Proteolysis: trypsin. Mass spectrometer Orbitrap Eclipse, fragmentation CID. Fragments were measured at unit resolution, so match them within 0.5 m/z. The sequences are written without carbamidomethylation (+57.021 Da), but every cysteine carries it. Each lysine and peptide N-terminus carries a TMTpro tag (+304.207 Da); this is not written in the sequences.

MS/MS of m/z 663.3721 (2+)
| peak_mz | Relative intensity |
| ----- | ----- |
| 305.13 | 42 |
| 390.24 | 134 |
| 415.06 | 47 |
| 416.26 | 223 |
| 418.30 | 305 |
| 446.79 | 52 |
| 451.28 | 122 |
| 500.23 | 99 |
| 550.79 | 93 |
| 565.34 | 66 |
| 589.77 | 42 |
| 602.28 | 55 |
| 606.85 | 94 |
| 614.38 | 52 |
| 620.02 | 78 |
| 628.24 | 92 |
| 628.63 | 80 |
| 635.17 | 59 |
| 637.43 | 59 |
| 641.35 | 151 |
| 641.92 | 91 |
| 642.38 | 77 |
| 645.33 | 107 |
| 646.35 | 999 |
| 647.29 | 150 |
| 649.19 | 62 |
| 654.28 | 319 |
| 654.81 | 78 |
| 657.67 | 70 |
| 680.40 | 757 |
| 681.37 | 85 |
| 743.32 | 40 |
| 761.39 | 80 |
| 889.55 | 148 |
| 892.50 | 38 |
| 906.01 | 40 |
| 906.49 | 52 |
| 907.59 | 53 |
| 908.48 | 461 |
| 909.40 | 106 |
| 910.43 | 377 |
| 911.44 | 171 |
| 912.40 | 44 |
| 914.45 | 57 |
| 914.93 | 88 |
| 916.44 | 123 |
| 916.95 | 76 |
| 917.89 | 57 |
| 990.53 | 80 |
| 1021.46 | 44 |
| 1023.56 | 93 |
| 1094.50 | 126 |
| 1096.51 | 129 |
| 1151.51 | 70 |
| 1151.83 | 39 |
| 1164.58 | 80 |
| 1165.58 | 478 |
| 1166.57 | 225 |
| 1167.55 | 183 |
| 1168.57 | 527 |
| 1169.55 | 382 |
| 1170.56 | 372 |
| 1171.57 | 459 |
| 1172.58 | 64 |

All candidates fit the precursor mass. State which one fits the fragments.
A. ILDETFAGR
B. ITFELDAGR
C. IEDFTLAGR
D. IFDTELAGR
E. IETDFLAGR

(D)
Matched b and y ions stand at 7 for A, 5 for B, 8 for C, 11 for D and 8 for E.

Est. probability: 90%
Close rivals: LFDTELAGR (5%)
Ions assigned for the leading candidate: 390.24 a1; 416.26 y4; 418.30 b1; 565.34 b2; 628.24 y6-H2O; 646.35 y6; 647.29 y6 13C; 654.28 precursor-H2O²⁺; 680.40 b3; 681.37 b3 13C; 743.32 y7-H2O; 761.39 y7; 892.50 b5-H2O; 908.48 y8; 909.40 y8 13C; 910.43 b5; 911.44 b5 13C; 1023.56 b6; 1094.50 b7; 1151.51 b8